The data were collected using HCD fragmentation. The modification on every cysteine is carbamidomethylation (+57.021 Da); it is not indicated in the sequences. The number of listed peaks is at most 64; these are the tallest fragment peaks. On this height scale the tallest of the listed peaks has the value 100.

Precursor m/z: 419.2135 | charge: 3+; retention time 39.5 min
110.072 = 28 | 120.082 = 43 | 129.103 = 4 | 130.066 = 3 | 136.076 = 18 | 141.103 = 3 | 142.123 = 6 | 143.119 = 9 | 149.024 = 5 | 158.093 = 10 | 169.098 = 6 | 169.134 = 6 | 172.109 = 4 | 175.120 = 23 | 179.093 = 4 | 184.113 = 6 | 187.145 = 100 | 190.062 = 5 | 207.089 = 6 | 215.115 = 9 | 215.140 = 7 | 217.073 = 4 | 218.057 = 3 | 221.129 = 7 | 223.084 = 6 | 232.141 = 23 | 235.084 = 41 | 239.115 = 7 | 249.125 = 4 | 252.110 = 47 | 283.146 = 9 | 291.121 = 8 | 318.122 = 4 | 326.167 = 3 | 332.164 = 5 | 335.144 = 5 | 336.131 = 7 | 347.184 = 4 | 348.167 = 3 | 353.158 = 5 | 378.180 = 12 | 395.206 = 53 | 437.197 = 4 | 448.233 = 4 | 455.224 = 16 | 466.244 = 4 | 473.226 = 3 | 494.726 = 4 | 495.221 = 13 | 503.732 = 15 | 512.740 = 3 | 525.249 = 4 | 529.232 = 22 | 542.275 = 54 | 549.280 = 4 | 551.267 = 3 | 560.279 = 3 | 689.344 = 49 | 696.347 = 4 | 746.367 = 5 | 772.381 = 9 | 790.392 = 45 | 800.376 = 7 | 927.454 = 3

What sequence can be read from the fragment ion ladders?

Precursor: m/z 419.2135; charge: 3+; neutral mass: 1254.619 Da.

y-ion series, C-terminus onward, starting at 19.018 (water plus a proton):
y1 175.120: +156.102 = R
y2 232.141: +57.021 = G
y3 395.206: +163.065 = Y
y4 542.275: +147.069 = F
y5 689.344: +147.069 = F
y6 790.392: +101.048 = T
y7 927.454: +137.062 = H
Going from the last y ion to the whole peptide (MH+): 328.17 = a gap that this step does not resolve

b ions, from the N-terminus, starting at a proton (1.007):
b2 215.140: +214.133 = a gap consistent with L/I + T
b4 466.244: +251.104 = a gap consistent with H + N

The complement of y 927.454 lies 114.04 from b 215.140: N

These singly charged ions give only part of the sequence: <214.133>NHTFFYGR.

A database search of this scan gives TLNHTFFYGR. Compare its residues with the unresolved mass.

The gap of 214.133 is TL, calculated 214.132.
Calculated mass 1254.615 Da; observed 1254.619 Da.

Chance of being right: 0.99
What each peak is: 187.145 -> a(2); 542.275 -> y(4); 395.206 -> y(3); 689.344 -> y(5); 252.110 -> int NH; 790.392 -> y(6); 120.082 -> imm(F); 110.072 -> imm(H); 232.141 -> y(2); 175.120 -> y(1); 136.076 -> imm(Y); 455.224 -> y(7)-H2O++; 378.180 -> y(3)-NH3; 158.093 -> y(1)-NH3; 772.381 -> y(6)-H2O; 215.115 -> y(2)-NH3; 215.140 -> b(2); 221.129 -> int TF-CO; 239.115 -> int HT; 353.158 -> int NHT; 525.249 -> y(4)-NH3; 696.347 -> b(6)-H2O; 549.280 -> b(5)-H2O; 249.125 -> int TF; 466.244 -> b(4); 448.233 -> b(4)-H2O; 927.454 -> y(7)